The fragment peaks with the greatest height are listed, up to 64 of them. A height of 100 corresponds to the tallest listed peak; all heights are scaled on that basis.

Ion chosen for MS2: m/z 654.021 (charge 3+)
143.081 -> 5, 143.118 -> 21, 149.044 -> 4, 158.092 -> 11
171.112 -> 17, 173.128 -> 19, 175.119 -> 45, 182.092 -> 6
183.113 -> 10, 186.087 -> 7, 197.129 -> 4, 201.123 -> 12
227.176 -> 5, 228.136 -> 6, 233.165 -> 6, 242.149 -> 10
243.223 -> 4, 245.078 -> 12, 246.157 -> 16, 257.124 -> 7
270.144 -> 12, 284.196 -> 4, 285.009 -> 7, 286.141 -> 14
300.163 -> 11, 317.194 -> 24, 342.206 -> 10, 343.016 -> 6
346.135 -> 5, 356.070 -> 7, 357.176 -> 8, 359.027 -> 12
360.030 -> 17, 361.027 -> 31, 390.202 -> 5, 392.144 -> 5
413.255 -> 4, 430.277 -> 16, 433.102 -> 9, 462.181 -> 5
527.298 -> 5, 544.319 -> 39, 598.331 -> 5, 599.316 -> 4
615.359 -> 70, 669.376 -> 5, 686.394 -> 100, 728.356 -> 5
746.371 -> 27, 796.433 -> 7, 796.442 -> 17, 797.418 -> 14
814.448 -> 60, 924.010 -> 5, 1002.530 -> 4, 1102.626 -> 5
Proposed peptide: LGLADEFLSSLQAANIAAR
Probability: 99%
Elemental formula: C86H142N24O28; Neutral mass: 1959.041 Da; Order taken from the database: L1-G2, A4-F7, L8-L11
Fragment ions: [(143.081, "internal AA"), (143.118, "a2"), (158.092, "y1-NH3"), (171.112, "b2"), (173.128, "internal LS-CO"), (175.119, "y1"), (183.113, "internal LS-H2O"), (186.087, "internal AN"), (201.123, "internal LS"), (228.136, "internal NI"), (242.149, "internal LQ"), (245.078, "internal DE"), (246.157, "y2"), (257.124, "internal AAN"), (284.196, "b3"), (300.163, "y3-NH3"), (317.194, "y3"), (357.176, "internal GLAD"), (390.202, "internal EFL"), (392.144, "internal DEF"), (413.255, "y4-NH3"), (430.277, "y4"), (527.298, "y5-NH3"), (544.319, "y5"), (598.331, "y6-NH3"), (615.359, "y6"), (669.376, "y7-NH3"), (686.394, "y7"), (728.356, "b7-H2O"), (746.371, "b7"), (797.418, "y8-NH3"), (814.448, "y8")]

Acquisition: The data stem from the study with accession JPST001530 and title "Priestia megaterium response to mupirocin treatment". Organism: Priestia megaterium NBRC 15308 = ATCC 14581. Sample conditions: strain: NBRC 15308 (ATCC 14581). The proteins were cleaved with trypsin. What were the spectra measured on? Q Exactive.